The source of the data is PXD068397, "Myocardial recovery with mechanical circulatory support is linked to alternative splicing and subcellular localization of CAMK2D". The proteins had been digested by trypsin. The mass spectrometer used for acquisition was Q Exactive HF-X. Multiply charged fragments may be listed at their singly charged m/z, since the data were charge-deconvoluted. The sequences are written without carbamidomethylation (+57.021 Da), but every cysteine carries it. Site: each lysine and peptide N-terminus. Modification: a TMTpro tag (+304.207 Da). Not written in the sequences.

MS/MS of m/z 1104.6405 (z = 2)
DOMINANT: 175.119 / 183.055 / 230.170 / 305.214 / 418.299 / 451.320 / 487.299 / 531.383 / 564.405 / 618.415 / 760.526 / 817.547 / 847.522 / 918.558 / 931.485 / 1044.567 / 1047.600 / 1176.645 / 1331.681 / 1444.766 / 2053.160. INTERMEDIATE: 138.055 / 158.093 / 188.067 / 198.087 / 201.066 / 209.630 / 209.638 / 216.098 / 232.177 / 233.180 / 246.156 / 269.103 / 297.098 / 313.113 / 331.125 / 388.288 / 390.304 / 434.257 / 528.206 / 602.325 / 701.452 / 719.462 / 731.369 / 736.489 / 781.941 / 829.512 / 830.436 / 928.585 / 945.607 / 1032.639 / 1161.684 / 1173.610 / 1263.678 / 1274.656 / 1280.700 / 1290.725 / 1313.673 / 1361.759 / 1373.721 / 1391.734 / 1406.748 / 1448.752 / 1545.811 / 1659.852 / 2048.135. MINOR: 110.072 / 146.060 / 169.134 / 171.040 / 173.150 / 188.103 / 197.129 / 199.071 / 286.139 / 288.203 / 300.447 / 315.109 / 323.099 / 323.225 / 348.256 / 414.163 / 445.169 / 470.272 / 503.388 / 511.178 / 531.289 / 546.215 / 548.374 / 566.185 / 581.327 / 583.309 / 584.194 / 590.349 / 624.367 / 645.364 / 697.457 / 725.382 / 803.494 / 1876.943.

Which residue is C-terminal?
K, that is, lysine.

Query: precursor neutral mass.
2207.266 Da, found by subtracting 1.00728 from the m/z and multiplying the difference by 2.

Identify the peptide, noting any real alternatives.
LLSTQAEESQGPVLK - 99%

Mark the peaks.
ion	m/z
y1	451.320
b1	418.299
y5	817.547
b2	531.383
y2	564.405
whole tag	305.214
y4	760.526
b5	847.522
b7	1047.600
b8	1176.645
b3	618.415
b6	918.558
a1	390.304
y7	1032.639
internal SQ	216.098
b10	1391.734
b4	719.462
b11	1448.752
b12	1545.811
b9	1263.678
b4-H2O	701.452
y10	1361.759
y8	1161.684
y6	945.607
y9	1290.725
y6-NH3	928.585
b10-H2O	1373.721
b5-H2O	829.512
internal SQ-H2O	198.087
internal PV-CO	169.134
internal SQ-CO	188.103
a2	503.388
internal PV	197.129